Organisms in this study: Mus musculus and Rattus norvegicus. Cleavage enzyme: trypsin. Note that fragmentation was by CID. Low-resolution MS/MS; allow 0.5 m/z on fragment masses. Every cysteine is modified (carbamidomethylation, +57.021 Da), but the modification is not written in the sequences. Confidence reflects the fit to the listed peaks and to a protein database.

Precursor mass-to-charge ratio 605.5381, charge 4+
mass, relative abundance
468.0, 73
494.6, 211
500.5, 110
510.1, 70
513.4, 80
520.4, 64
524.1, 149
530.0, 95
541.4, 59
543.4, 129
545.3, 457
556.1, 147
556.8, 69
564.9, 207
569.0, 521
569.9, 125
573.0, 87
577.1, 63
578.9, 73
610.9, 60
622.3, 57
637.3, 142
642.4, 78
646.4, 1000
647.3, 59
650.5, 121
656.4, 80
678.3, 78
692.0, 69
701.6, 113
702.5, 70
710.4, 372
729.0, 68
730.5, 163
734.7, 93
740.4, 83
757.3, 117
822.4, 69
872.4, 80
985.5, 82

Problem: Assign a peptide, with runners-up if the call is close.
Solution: SLKLTVDDQQAMTGQM[Oxidation]AGDHTR, high

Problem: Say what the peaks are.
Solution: y12(2+) at 646.4, y10(2+) at 545.3, y13(2+) at 710.4, y9(2+) at 494.6, b10(2+) at 564.9, y12-H2O(2+) at 637.3, b5 at 543.4, b7 at 757.3, b7-NH3 or y20(3+) at 740.4, b8 at 872.4, y6 at 656.4, b6 at 642.4, y4-H2O at 510.1, y11(2+) at 610.9

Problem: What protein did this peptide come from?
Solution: Neurexin-1 (Nrxn1, Q9CS84, Mus musculus), residues 827 to 848 (not unique: other genes encoding it, 2).

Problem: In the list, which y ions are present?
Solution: y6, y9, y10, y11, y12 and y13.

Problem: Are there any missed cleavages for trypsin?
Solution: 1, after K3.